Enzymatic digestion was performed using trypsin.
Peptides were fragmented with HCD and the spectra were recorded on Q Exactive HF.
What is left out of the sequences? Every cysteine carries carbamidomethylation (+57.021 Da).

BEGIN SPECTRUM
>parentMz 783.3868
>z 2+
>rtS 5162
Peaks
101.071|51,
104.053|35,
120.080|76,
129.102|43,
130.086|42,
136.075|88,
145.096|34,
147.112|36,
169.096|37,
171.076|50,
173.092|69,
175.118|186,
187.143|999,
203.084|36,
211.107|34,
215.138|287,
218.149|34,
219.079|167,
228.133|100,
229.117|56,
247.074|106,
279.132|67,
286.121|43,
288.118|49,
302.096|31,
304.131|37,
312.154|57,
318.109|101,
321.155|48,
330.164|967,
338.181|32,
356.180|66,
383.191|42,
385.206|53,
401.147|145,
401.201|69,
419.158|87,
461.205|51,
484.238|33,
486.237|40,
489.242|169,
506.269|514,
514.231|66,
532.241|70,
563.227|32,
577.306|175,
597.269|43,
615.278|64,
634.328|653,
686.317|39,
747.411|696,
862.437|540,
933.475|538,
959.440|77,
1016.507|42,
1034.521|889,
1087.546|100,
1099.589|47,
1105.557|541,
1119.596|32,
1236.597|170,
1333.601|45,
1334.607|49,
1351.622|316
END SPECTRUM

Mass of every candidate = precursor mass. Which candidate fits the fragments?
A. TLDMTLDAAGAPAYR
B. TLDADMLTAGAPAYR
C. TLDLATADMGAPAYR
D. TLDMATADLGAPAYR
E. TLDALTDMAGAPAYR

Best fit: D

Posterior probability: 99%
Assignments:
104.053 → imm. M
136.075 → imm. Y
145.096 → internal-AT-28
169.096 → internal-AP
173.092 → internal-AT
175.118 → y1
187.143 → a2
203.084 → internal-MA
215.138 → b2
219.079 → internal-DM-28
229.117 → internal-LD
247.074 → internal-DM
286.121 → internal-MAT-18
288.118 → internal-TAD
304.131 → internal-MAT
312.154 → b3-18
318.109 → internal-DMA
321.155 → y2-17
330.164 → b3
338.181 → y2
401.201 → internal-TADL
419.158 → internal-DMAT
461.205 → b4
489.242 → y4-17
506.269 → y4
514.231 → b5-18
532.241 → b5
577.306 → y5
615.278 → b6-18
634.328 → y6
686.317 → b7-18
747.411 → y7
862.437 → y8
933.475 → y9
1016.507 → y10-18
1034.521 → y10
1087.546 → y11-18
1105.557 → y11
1236.597 → y12
1334.607 → y13-17
1351.622 → y13